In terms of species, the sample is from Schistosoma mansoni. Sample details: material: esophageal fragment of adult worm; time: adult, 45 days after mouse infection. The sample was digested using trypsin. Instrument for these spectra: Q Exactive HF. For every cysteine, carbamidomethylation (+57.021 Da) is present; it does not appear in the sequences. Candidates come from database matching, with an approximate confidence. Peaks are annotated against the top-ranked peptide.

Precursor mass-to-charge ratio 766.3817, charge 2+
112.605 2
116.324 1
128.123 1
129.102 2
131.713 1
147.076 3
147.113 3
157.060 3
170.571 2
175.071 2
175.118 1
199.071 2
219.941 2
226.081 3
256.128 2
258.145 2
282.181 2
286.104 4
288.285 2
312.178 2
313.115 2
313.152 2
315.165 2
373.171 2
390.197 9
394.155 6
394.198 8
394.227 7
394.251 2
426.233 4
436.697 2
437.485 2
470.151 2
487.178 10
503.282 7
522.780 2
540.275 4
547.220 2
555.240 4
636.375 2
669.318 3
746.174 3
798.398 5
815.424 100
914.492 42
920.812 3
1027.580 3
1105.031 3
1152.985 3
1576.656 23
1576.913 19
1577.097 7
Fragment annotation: 147.11 (y1); 390.20 (y3); 503.28 (y4); 815.42 (y7); 914.49 (y8); 1027.58 (y9); 175.07 (b2); 129.10 (y1-H2O); 258.15 (y2-H2O); 373.17 (y3-NH3); 798.40 (y7-NH3); 157.06 (b2-H2O); 286.10 (b3-H2O); 487.18 (b5-H2O); 147.08 (a2); 313.15 (int(PSQ)); 315.17 (int(NSI)); 426.23 (int(PSQL)); 540.28 (int(PSQLN)); 669.32 (int(PSQLNE))
Assignment: SSENSIVPSQLNEK (prob. 0.99)
Modified residues: none | Molecular formula: C63H106N18O26 | Error: -2.4 ppm | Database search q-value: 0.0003 | Species: Schistosoma mansoni | Measured neutral mass: 1530.749 Da